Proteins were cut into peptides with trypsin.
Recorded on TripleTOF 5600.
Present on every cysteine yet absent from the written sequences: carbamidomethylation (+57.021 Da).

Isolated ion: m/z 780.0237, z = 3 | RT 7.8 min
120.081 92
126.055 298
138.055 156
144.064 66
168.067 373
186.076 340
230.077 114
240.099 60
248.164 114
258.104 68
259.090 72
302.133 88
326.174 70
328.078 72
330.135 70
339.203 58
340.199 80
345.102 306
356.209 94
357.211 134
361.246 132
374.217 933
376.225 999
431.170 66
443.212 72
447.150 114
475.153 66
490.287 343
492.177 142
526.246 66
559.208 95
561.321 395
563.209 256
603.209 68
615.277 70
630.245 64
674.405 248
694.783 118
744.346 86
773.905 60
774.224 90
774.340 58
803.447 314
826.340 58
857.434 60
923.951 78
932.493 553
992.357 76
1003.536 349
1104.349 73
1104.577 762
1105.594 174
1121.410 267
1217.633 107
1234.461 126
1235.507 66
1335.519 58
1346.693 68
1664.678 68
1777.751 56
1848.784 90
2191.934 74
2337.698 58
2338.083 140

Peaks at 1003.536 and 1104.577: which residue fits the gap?
With a residue mass of 101.048, threonine (T) matches the gap of 101.041.

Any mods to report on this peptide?
No modifications to list.

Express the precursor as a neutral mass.
Computed: 2337.049 Da. Method: (m/z − 1.00728) × 3.

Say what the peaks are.
120.081 -> immonium F | 230.077 -> b2 | 248.164 -> y2 | 259.090 -> internal EE | 302.133 -> internal TAE | 328.078 -> b3-NH3 | 345.102 -> b3 | 361.246 -> y3 | 443.212 -> internal AEEI | 475.153 -> b4-NH3 | 490.287 -> y4 | 492.177 -> b4 | 561.321 -> y5 | 563.209 -> b5 | 603.209 -> b6-NH3 | 674.405 -> y6 | 774.340 -> prec-NH3^3+ | 803.447 -> y7 | 923.951 -> y17^2+ | 932.493 -> y8 | 992.357 -> b9 | 1003.536 -> y9 | 1104.577 -> y10 | 1121.410 -> b10 | 1234.461 -> b11 | 1335.519 -> b12 | 1346.693 -> y12 | 1664.678 -> b15 | 1777.751 -> b16 | 1848.784 -> b17 | 2191.934 -> b20

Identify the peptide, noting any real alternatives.
DNDFAGDEQEITAEEIAELTK (prob. 0.99)

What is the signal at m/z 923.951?
m/z 923.951 = y17^2+; the last 17 residues (AGDEQEITAEEIAELTK), charge 2+.

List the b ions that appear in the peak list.
b2, b3, b4, b5, b9, b10, b11, b12, b15, b16, b17 and b20.